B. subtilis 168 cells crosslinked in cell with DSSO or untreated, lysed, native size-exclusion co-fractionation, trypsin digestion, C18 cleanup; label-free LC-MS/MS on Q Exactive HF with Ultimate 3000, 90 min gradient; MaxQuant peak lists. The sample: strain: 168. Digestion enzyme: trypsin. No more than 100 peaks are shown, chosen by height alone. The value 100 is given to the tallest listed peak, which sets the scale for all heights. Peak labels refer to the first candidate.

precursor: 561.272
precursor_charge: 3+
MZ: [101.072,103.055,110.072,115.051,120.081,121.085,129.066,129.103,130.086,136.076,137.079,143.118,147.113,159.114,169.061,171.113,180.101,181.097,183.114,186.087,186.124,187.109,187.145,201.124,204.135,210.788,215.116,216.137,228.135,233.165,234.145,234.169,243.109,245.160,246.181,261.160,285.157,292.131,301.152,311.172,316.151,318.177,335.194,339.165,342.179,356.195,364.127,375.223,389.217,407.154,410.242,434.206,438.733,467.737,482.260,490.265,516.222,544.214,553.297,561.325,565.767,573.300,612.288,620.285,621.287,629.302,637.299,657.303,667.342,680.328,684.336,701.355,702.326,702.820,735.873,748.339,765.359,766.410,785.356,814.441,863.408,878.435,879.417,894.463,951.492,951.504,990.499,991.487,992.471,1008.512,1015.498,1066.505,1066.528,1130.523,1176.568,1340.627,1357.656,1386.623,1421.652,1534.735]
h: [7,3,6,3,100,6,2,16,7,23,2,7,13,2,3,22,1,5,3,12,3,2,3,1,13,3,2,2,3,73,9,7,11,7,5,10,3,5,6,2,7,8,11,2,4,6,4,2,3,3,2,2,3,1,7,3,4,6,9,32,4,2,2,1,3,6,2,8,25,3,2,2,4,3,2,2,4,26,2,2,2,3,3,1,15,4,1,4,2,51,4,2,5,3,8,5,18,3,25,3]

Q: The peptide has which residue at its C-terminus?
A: K, that is, lysine.

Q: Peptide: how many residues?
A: Length: 14 residues.

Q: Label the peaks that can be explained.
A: 101.072 = immonium Q | 110.072 = immonium H | 120.081 = immonium F | 121.085 = immonium F 13C | 129.103 = y1-H2O | 130.086 = y1-NH3 | 136.076 = immonium Y | 137.079 = immonium Y 13C | 147.113 = y1 | 186.087 = int. AN | 186.124 = y2-H2O | 187.109 = y2-NH3 | 204.135 = y2 | 233.165 = a2 | 234.169 = a2 13C | 243.109 = int. ANG | 261.160 = b2 | 292.131 = int. YQ | 301.152 = y3-NH3 | 318.177 = y3 | 389.217 = y4 | 407.154 = int. YQD | 490.265 = y5 | 544.214 = int. YQDH | 565.767 = y10²⁺ | 573.300 = y6-CH4SO | 621.287 = y11-NH3²⁺ | 637.299 = y6 | 701.355 = y7-CH4SO | 702.326 = y12-H2O²⁺ | 748.339 = y7-NH3 | 765.359 = y7 | 814.441 = y8-CH4SO | 878.435 = y8 | 951.504 = y9-CH4SO | 1015.498 = y9 | 1066.528 = y10-CH4SO | 1130.523 = y10 | 1357.656 = y12-CH4SO | 1421.652 = y12 | 1534.735 = y13

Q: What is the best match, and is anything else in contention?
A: FIYQDHIQM(+15.99)TANGK [99%]

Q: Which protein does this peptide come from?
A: D-alanine--D-alanyl carrier protein ligase (dltA, P39581), residues 478 to 491.